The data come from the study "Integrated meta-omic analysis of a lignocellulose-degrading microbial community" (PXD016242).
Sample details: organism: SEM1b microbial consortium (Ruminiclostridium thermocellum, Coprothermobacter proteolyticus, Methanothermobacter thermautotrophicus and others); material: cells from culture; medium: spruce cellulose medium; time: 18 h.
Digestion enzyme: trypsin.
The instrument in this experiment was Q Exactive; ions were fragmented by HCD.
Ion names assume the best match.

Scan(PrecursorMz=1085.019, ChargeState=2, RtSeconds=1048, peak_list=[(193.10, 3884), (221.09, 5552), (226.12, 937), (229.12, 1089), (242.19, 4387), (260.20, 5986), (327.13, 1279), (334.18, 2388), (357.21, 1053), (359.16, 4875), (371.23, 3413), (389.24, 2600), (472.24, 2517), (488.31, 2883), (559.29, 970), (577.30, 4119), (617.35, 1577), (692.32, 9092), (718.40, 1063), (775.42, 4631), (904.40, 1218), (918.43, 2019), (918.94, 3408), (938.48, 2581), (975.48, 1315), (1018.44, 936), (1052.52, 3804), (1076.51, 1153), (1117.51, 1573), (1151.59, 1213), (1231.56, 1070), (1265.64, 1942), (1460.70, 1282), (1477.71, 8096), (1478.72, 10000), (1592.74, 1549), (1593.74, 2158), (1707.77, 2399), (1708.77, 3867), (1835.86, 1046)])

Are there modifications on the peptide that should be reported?
No modifications to list.

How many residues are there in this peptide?
A total of 19 residues.

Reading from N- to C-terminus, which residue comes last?
It is lysine (K).

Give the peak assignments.
y2 (260.20); y3 (389.24); y4 (488.31); y5 (617.35); y6 (718.40); y7 (775.42); y8 (938.48); y9 (1052.52); y10 (1151.59); y11 (1265.64); y13 (1477.71); y14 (1592.74); y15 (1707.77); y16 (1835.86); y16^2+ (918.43); b2 (221.09); b3 (334.18); b5 (577.30); b6 (692.32); b8 (904.40); b9 (1018.44); b10 (1117.51); b11 (1231.56); y2-H2O (242.19); y3-H2O (371.23); y13-NH3 (1460.70); b5-H2O (559.29); a2 (193.10); parent-NH3^2+ (1076.51); EV internal (229.12); PDN internal (327.13); IKD internal (357.21); KDD internal (359.16); IKDD internal (472.24); y16^2+ 13C (918.94); y13 13C (1478.72); y14 13C (1593.74); y15 13C (1708.77)

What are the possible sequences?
{"GYIKDDPDNVNYGTEVELK": "almost certain, 99%"}

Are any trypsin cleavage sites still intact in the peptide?
1 altogether: after K4.